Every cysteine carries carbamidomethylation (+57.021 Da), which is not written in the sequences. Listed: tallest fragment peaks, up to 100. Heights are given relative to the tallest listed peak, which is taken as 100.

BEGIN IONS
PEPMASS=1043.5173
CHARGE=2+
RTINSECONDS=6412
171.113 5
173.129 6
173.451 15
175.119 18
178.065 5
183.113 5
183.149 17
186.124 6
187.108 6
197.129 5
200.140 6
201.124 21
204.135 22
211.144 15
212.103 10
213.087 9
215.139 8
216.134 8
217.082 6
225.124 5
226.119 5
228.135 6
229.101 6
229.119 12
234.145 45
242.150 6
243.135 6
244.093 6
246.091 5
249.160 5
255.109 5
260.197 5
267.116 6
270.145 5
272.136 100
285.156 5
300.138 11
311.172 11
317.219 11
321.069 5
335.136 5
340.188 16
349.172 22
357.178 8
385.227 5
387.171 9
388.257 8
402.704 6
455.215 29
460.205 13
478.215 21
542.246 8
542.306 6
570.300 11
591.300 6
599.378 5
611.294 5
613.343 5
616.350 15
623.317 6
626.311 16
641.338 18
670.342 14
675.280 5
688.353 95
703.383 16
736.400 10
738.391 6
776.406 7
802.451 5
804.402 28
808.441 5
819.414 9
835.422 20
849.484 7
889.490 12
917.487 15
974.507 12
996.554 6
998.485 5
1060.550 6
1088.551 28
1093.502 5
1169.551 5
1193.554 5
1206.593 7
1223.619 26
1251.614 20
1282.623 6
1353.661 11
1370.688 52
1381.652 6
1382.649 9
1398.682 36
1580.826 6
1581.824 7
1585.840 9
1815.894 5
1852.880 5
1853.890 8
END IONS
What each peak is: 234.145 y2+; 349.172 y3+; 478.215 y4+; 591.300 y5+; 688.353 y6+; 835.422 y7+; 998.485 y8+; 1169.551 y10+; 1282.623 y11+; 272.136 b2+; 570.300 b6+; 641.338 b7+; 804.402 b8+; 917.487 b9+; 974.507 b10+; 1088.551 b11+; 1251.614 b12+; 626.311 b12++; 1398.682 b13+; 1852.880 b17+; 216.134 y2-H2O+; 460.205 y4-H2O+; 670.342 y6-H2O+; 255.109 b2-NH3+; 1381.652 b13-NH3+; 542.306 a6+; 613.343 a7+; 776.406 a8+; 889.490 a9+; 1060.550 a11+; 1223.619 a12+; 1370.688 a13+; 171.113 internal LG; 183.149 internal PL-CO; 211.144 internal PL; 215.139 internal LE-CO; 225.124 internal LE-H2O; 242.150 internal GAI; 243.135 internal LE; 285.156 internal LGN; 335.136 internal GNY; 340.188 internal PLE; 455.215 internal PLED; 542.246 internal PLEDS; 1382.649 b13-NH3+ isotope; 1853.890 b17+ isotope
Best hit: RDGGAIAYLGNYFPLEDSK (very high, 99%)
Formula: C94H140N24O30; Monoisotopic mass: 2085.0167 Da; Mass error: +1.6 ppm; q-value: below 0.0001; Source protein: Small ribosomal subunit protein bS16 (rpsP, Q8RDV8); Stretches of unproven order: R1-D2, G3-I6, S18-K19

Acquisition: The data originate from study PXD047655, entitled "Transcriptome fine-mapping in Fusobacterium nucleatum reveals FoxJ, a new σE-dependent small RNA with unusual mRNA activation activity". The sample is from Fusobacterium nucleatum subsp. nucleatum ATCC 23726. Sample conditions: strain: ATCC 23726; material: cells; genome: NZ_CP028109.1. The proteins had been digested by trypsin. Instrument = Orbitrap Fusion; fragmentation = HCD.